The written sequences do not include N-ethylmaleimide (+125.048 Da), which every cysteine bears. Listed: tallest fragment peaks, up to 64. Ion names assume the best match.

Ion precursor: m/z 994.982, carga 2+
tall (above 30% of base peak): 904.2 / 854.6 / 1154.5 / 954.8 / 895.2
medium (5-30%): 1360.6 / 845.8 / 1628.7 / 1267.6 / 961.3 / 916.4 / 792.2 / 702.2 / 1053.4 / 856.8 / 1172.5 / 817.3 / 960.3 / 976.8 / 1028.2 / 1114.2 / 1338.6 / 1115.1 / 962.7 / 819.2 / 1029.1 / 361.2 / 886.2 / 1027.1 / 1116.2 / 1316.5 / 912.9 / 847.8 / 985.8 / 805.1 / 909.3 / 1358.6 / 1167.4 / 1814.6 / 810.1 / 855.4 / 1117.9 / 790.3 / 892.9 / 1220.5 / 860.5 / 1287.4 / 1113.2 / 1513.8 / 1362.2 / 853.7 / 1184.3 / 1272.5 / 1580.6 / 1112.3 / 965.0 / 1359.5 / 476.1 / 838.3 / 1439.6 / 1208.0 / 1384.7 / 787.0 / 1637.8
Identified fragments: 361.2: y3 +GER, 476.1: y4 +D, 702.2: y6 +LI, 916.4: y8 +VD, 1053.4: y9 +H, 1154.5: y10 +T, 1267.6: y11 +I, 1338.6: y12 +A, 1439.6: y13 +T, 856.8: y16++ +EGS, 1172.5: b11, 1287.4: b12 +D, 1513.8: b14 +LI, 1628.7: b15 +D, 1814.6: b17 +GE, 817.3: y7 or b8-H2O, 985.8: p-H2O++
Putative peptide: FEEGSTAITHVDLIDGER
Estimated probability: 99%
Molecular formula: C85H133N23O32 | Calculated monoisotopic mass: 1987.9487 Da | Cleavages seen: 12 of 17 | Measured neutral mass: 1987.949 Da | Order not fixed by the main ion series: F1-E2, E3-S5, G16-E17

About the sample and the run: The protein sample was treated with trypsin for digestion. For these measurements the instrument was Orbitrap Fusion Lumos and fragmentation was done by CID. The fragment scans are low resolution (about ±0.5 m/z).